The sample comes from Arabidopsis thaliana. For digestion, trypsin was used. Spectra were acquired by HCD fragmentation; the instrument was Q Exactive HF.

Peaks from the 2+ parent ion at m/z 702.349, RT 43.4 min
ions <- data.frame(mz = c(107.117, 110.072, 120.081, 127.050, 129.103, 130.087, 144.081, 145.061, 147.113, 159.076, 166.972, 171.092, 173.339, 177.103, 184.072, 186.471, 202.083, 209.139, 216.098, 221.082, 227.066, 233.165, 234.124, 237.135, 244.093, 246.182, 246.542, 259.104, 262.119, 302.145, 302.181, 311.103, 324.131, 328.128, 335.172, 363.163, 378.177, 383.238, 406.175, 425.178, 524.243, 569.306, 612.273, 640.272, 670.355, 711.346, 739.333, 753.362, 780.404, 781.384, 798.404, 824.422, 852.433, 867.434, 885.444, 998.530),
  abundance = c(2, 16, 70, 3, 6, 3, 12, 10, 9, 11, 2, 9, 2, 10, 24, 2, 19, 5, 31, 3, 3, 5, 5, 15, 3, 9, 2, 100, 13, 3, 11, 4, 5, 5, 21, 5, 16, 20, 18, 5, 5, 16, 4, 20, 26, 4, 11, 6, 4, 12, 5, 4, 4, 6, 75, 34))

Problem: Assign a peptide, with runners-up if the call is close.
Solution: [Carbamyl]-TGGFLSQTGEHVK (strong, 90%)

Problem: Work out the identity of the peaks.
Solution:
* 147.113 = y1
* 246.182 = y2
* 383.238 = y3
* 569.306 = y5
* 670.355 = y6
* 885.444 = y8
* 998.530 = y9
* 145.061 = b1
* 202.083 = b2
* 259.104 = b3
* 406.175 = b4
* 129.103 = y1-H2O
* 130.087 = y1-NH3
* 780.404 = y7-H2O
* 781.384 = y7-NH3
* 867.434 = y8-H2O
* 184.072 = b2-H2O
* 378.177 = a4
* 159.076 = TG internal
* 209.139 = HV-CO internal
* 216.098 = SQ internal
* 237.135 = HV internal
* 262.119 = GGF internal
* 324.131 = GEH internal
* 425.178 = TGEH internal
* 110.072 = imm. H
* 120.081 = imm. F